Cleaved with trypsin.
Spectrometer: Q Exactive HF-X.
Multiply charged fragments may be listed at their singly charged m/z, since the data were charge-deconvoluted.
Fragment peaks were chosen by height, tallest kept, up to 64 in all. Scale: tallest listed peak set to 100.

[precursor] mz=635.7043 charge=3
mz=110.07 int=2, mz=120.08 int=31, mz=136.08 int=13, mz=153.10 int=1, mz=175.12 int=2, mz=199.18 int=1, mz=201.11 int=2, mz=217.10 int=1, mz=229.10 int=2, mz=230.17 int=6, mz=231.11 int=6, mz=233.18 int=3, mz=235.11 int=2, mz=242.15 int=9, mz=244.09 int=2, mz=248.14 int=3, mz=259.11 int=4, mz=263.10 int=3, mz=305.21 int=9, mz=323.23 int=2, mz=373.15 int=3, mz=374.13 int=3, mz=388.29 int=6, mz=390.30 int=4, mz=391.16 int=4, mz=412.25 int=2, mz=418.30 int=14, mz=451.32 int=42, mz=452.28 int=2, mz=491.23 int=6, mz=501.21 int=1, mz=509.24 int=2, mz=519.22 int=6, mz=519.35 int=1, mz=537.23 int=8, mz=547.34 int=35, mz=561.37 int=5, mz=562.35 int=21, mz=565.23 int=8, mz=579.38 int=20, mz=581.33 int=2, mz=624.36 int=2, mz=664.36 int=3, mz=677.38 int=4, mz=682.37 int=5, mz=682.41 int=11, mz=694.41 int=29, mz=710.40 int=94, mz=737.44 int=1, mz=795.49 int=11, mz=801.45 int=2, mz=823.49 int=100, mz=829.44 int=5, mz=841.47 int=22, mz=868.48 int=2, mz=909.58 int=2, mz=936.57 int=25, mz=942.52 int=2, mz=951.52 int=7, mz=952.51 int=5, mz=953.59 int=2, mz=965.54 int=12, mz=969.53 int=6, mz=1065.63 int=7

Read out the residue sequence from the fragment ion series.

Since the precursor at m/z 635.7043 has charge 3+, its neutral mass is 1904.091 Da.

y series (read from the C-terminus; start 19.018, water plus a proton):
y1 451.32: +432.30 = K(+304.21)
y2 579.38: +128.06 = Q
y3 694.41: +115.03 = D
y4 841.47: +147.06 = F
y5 969.53: +128.06 = Q
Between the last y ion and the whole peptide (MH+): 935.57 = a gap, not read here

b series read N-terminus first; origin at a proton (1.007):
b1 418.30: +417.29 = L/I with the terminal +304.21
b2 547.34: +129.04 = E
b3 710.40: +163.06 = Y
b4 823.49: +113.09 = L/I
b5 936.57: +113.08 = L/I

Calculated mass 1904.090 Da; matched peptide (tmtpro)-LEYLLQFDQK(tmtpro). The masses do not tell L from I, so that choice is not read from the ladders.

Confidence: 99%
Fragment annotation: 451.32 -> y1, 579.38 -> y2, 694.41 -> y3, 841.47 -> y4, 969.53 -> y5, 418.30 -> b1, 547.34 -> b2, 710.40 -> b3, 823.49 -> b4, 936.57 -> b5, 561.37 -> y2-H2O, 562.35 -> y2-NH3, 677.38 -> y3-NH3, 951.52 -> y5-H2O, 952.51 -> y5-NH3, 390.30 -> a1, 519.35 -> a2, 682.41 -> a3, 795.49 -> a4, 235.11 -> internal-FD-CO, 242.15 -> internal-LQ, 244.09 -> internal-DQ, 263.10 -> internal-FD, 391.16 -> internal-QFD, 519.22 -> internal-QFDQ, 120.08 -> imm(F), 136.08 -> imm(Y), 305.21 -> whole tag